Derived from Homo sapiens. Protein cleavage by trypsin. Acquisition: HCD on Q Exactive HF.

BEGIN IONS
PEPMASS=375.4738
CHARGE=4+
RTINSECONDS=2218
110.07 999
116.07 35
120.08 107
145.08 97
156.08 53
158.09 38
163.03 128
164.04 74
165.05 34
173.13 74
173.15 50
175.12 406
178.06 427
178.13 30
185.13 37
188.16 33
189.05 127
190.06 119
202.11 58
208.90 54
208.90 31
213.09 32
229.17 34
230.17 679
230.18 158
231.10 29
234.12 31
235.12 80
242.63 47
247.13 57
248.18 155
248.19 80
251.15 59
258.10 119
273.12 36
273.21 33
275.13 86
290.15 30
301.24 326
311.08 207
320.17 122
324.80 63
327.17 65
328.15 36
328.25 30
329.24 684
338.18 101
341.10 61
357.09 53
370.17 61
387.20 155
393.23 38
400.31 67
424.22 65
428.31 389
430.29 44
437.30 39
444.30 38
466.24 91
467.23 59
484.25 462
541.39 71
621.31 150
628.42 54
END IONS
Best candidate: [TMT6plex]-VVLSLHHPPDR - 0.99
PTMs: a TMT 6/10/11-plex tag on the N-terminus
Theoretical neutral mass: 1497.8619 Da
Precursor mass error: +2.8 ppm
Protein match: Nuclear pore complex protein Nup98-Nup96 (NUP98, P52948)
Position in protein: 1757-1767
Labelled peaks: y1+ +R 175.12 | y2+ +D 290.15 | y3+ +P 387.20 | y4+ +P 484.25 | y4++ 242.63 | y5+ +H 621.31 | b1+ +[TMT6plex]-V 329.24 | b2+ +V 428.31 | b3+ +L 541.39 | b4+ +S 628.42 | y1-NH3+ 158.09 | y2-NH3+ 273.12 | y3-NH3+ 370.17 | y4-H2O+ 466.24 | y4-NH3+ 467.23 | a1+ 301.24 | a2+ 400.31 | internal PD 213.09 | internal HP 235.12 | internal HH-CO 247.13 | internal LH 251.15 | internal HH 275.13 | internal SLH-H2O 320.17 | internal SLH 338.18 | imm(H) 110.07 | whole tag 230.17